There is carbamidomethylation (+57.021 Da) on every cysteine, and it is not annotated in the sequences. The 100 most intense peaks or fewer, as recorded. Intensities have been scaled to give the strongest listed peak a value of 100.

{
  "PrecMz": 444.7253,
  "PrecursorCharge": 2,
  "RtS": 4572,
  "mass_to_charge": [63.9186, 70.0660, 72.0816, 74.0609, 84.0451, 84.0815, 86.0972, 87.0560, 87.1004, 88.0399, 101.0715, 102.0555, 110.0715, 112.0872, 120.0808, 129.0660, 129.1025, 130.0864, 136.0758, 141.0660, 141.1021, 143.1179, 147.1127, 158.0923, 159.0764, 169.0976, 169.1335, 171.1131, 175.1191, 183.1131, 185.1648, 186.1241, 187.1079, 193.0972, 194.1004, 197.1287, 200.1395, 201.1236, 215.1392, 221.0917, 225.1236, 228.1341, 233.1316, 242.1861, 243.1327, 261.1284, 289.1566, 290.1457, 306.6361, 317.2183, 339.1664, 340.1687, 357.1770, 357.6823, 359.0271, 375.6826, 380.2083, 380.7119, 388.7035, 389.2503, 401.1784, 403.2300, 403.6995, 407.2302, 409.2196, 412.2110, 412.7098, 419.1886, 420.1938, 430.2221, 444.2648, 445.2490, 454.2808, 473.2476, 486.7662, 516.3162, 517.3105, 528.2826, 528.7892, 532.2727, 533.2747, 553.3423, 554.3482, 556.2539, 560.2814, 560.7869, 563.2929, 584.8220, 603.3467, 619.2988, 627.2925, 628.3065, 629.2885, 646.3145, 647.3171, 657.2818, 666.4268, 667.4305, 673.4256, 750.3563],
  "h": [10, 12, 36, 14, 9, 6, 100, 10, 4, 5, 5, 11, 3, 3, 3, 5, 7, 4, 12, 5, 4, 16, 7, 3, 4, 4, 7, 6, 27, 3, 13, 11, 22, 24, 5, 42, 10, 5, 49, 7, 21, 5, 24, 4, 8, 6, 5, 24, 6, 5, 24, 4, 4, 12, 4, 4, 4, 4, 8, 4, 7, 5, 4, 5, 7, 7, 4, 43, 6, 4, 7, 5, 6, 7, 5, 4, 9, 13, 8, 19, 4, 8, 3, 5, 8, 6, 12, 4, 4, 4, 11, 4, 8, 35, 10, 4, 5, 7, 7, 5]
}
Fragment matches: y1 (175.1191) | y2 (290.1457) | y3 (419.1886) | y4 (532.2727) | y5 (646.3145) | b2 (243.1327) | b3 (357.1770) | y1-NH3 (158.0923) | y3-H2O (401.1784) | y5-H2O (628.3065) | y5-NH3 (629.2885) | b2-H2O (225.1236) | b3-H2O (339.1664) | a1 (102.0555) | a2 (215.1392) | imm E-H2O (84.0451) | imm L/I (86.0972) | imm N (87.0560) | imm D (88.0399) | imm R-NH3 (112.0872) | imm L/I M+1 (87.1004) | b3-H2O M+1 (340.1687) | y3 M+1 (420.1938) | y4 M+1 (533.2747) | y5 M+1 (647.3171)
Likeliest peptide: ELNIEDR, probability 0.99
Mods: none; Formula: C36H61N11O15; Theoretical neutral mass: 887.4349 Da; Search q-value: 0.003; Measured neutral mass: 887.436 Da; Residues whose order the peaks leave open: E1-L2

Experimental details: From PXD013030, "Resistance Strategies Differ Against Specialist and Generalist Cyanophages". The study examines how naturally resistant marine Synechococcus cyanobacteria resist infection by specialist and generalist cyanophages, and whether resistance acts outside the cell (blocking entry) or inside it (arrest during infection). Proteomics was run on cyanobacterial cultures infected with cyanophages, plus an uninfected culture. The sample: organism: Synechococcus; treatment: cyanophage infection. The digestion used trypsin. Instrument: Q Exactive; fragmentation: HCD.